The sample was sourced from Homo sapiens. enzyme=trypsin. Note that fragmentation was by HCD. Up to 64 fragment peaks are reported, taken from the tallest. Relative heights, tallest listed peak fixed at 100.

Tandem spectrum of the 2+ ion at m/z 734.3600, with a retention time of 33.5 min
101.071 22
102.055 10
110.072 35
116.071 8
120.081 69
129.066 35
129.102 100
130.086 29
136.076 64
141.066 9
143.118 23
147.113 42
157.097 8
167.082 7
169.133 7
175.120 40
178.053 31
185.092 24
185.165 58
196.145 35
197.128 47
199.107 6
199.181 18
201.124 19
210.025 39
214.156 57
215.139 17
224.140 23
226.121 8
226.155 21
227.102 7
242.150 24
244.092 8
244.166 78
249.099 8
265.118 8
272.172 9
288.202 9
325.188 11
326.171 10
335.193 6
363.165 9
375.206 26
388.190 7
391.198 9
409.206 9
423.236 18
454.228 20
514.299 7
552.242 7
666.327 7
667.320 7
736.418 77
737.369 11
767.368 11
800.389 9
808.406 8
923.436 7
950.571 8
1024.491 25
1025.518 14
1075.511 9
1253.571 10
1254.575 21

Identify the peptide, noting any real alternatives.
QLTTTDASFQMPK, probability 99%

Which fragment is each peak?
101.071 a1+
120.081 immonium F
129.102 y1-H2O+
130.086 y1-NH3+
147.113 y1+
214.156 a2+
224.140 b2-H2O+
226.155 y2-H2O+
242.150 b2+
244.166 y2+
325.188 b3-H2O+
326.171 b3-NH3+
363.165 internal-SFQ
375.206 y3+
737.369 y6+
800.389 b8-H2O+
808.406 y7+
923.436 y8+
1024.491 y9+
1075.511 b10-H2O+